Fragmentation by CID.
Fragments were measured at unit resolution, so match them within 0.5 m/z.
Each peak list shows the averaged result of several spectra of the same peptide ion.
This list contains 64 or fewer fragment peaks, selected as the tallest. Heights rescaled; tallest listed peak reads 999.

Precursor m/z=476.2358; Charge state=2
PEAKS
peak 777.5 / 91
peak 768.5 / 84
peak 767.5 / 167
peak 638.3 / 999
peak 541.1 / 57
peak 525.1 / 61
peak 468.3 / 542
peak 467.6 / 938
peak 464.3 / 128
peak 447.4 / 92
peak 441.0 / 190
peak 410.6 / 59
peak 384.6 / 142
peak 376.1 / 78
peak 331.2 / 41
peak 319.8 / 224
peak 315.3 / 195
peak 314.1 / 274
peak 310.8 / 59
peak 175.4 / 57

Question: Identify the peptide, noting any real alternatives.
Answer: ALEPGGHDR
Confidence in the match: almost certain

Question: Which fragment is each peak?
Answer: {"y1": 175.4, "y5": 541.1, "y6": 638.3, "y6²⁺": 319.8, "y7": 767.5, "y7²⁺": 384.6, "y8²⁺": 441.0, "b3": 314.1, "b5": 468.3, "b6": 525.1, "b8": 777.5, "y6-H2O²⁺": 310.8, "parent-H2O²⁺": 467.6, "y7 M+1": 768.5}

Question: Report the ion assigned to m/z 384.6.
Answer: m/z 384.6 is identified as y7²⁺, representing the last 7 residues (EPGGHDR), charge 2+.

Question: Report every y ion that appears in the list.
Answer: y1, y5, y6, y7 and y8.